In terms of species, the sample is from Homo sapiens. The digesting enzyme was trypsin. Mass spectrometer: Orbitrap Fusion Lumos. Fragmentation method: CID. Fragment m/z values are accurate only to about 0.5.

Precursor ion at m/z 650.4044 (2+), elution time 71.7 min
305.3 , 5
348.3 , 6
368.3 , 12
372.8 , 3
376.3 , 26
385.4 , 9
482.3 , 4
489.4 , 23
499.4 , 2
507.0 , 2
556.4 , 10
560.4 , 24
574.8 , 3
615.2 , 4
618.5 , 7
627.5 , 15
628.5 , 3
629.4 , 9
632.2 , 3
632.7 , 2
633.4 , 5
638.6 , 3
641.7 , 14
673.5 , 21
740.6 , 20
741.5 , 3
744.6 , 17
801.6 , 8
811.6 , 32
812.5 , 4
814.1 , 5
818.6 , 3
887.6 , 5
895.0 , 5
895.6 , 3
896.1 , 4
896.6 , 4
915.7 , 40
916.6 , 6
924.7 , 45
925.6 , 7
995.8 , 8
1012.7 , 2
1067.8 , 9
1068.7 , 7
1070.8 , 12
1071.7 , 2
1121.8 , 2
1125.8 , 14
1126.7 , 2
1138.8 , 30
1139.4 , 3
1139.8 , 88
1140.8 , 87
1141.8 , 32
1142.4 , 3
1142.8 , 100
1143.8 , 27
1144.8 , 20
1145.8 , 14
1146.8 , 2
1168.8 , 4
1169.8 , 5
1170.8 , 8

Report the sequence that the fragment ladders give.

Given a precursor m/z of 650.4044 and a charge of 2+, the neutral mass equals 1298.794 Da.

y series, read from the C-terminus, beginning at water plus a proton (19.018):
y(n) 385.4: +366.4 = unidentified residues
y(n) 499.4: +114.0 = N
y(n) 556.4: +57.0 = G
y(n) 627.5: +71.1 = A
y(n) 740.6: +113.1 = L/I
y(n) 811.6: +71.0 = A
y(n) 924.7: +113.1 = L/I
Beyond the last y ion, up to the whole peptide (MH+): 375.1 = A with the terminal +304.21

b ladder from the N-terminus, baseline proton = 1.007:
b1 376.3: +375.3 = A with the terminal +304.21
b2 489.4: +113.1 = L/I
b3 560.4: +71.0 = A
b4 673.5: +113.1 = L/I
b5 744.6: +71.1 = A
b6 801.6: +57.0 = G
b7 915.7: +114.1 = N
b8 1012.7: +97.0 = P
b9 1125.8: +113.1 = L/I
Gap from the last b ion to MH+ - H2O: 156.0 = R

We match the spectrum to [TMTpro]-ALALAGNPLR, calculated mass 1298.800 Da. Note that the steps do not separate L from I.

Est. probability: 0.99
Ions assigned: 924.7 [y9], 915.7 [b7], 811.6 [y8], 376.3 [b1], 560.4 [b3], 489.4 [b2], 673.5 [b4], 740.6 [y7], 744.6 [b5], 627.5 [y6], 1125.8 [b9], 641.7 [prec-H2O^2+], 368.3 [y3-NH3], 556.4 [y5], 385.4 [y3], 801.6 [b6], 925.6 [y9 iso1], 348.3 [a1], 916.6 [b7 iso1], 887.6 [a7], 482.3 [y4-NH3], 812.5 [y8 iso1], 741.5 [y7 iso1], 628.5 [y6 iso1], 1126.7 [b9 iso1], 1012.7 [b8], 499.4 [y4]